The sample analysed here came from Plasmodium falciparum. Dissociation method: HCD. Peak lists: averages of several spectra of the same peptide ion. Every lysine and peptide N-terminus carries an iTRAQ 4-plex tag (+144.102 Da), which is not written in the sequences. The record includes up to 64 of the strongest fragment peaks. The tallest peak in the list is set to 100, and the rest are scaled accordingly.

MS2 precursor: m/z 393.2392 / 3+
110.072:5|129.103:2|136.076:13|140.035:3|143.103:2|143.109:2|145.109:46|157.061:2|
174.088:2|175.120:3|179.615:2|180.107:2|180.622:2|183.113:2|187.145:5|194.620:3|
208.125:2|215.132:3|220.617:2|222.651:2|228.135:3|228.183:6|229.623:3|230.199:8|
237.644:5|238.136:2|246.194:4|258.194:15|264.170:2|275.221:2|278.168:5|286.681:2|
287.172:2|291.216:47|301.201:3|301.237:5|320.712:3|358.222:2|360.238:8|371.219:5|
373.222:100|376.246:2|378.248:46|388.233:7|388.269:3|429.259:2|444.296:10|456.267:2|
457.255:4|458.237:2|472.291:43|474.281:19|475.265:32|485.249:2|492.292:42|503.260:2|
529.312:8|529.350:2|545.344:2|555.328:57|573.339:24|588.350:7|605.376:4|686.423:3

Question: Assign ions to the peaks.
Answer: 145.11 -> intact tag, 180.62 -> y2-H2O++, 228.14 -> int LN, 230.20 -> a1, 237.64 -> y3-H2O++, 238.14 -> y3-NH3++, 258.19 -> b1, 291.22 -> y1, 360.24 -> y2-H2O, 373.22 -> b2, 378.25 -> y2, 444.30 -> a3, 472.29 -> b3, 474.28 -> y3-H2O, 475.27 -> y3-NH3, 492.29 -> y3, 545.34 -> a4, 555.33 -> b4-H2O, 573.34 -> b4, 588.35 -> y4-NH3, 605.38 -> y4, 686.42 -> b5

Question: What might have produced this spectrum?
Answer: IDVTLNSK - confident, 99%

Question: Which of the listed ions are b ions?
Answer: b1, b2, b3, b4 and b5.

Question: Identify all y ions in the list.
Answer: y1, y2, y3 and y4.

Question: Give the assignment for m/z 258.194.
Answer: Peak m/z 258.194 -> b1: the first residue (I), charge 1+.